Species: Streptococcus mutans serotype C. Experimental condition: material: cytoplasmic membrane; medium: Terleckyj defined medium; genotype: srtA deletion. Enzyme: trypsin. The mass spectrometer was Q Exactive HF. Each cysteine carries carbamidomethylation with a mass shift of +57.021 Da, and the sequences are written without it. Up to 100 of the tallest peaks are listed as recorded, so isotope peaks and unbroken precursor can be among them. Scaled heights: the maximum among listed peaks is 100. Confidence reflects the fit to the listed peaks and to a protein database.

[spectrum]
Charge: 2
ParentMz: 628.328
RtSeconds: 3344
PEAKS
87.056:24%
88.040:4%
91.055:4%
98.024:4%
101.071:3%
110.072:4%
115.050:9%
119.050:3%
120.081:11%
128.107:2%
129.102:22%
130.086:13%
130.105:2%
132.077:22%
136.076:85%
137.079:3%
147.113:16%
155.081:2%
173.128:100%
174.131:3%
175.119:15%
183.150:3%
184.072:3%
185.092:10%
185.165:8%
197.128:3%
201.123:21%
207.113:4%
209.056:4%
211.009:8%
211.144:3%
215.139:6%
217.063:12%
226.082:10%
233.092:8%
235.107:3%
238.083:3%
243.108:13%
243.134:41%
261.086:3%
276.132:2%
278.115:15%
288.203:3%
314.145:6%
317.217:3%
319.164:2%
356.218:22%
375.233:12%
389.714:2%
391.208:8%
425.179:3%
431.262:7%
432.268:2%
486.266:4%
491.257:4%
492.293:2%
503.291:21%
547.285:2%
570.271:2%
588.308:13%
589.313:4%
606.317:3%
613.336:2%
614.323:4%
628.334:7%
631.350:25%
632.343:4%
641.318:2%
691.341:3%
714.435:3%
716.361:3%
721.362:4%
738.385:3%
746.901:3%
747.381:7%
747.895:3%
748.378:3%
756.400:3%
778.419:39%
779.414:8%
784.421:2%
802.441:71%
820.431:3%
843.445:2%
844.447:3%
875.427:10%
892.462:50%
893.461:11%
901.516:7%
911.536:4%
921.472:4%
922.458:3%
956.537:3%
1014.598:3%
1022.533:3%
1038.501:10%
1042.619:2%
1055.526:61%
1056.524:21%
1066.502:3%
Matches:
  SIYNFQQSIR: firm, 99%
Formula: C56H86N16O17 | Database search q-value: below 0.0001 | Protein match: Glutamate synthase large subunit (gltB, A0AAX1K0V6) | Protein positions: 790-799 | Organism: Streptococcus mutans | Order not fixed by the main ion series: S1-I2
Labelled peaks: immonium N = 87.056; immonium Q = 101.071; immonium F = 120.081; immonium Y = 136.076; immonium Y iso1 = 137.079; a2 = 173.128; a2 iso1 = 174.131; y1 = 175.119; b2 = 201.123; FQ internal = 276.132; YN internal = 278.115; y2 = 288.203; y3 = 375.233; y6^2 = 389.714; YNF internal = 425.179; y4-NH3 = 486.266; y4 = 503.291; y5-H2O = 613.336; y5-NH3 = 614.323; y5 = 631.350; y6 = 778.419; y7-NH3 = 875.427; y7 = 892.462; y7 iso1 = 893.461; y8-NH3 = 1038.501; y8 = 1055.526; y8 iso1 = 1056.524
Likely interfering peptide: LELVPVTTQTR [z=2] - b2 = 243.134; b3 = 356.218; y5 = 606.317; y7 = 802.441; y9 = 1014.598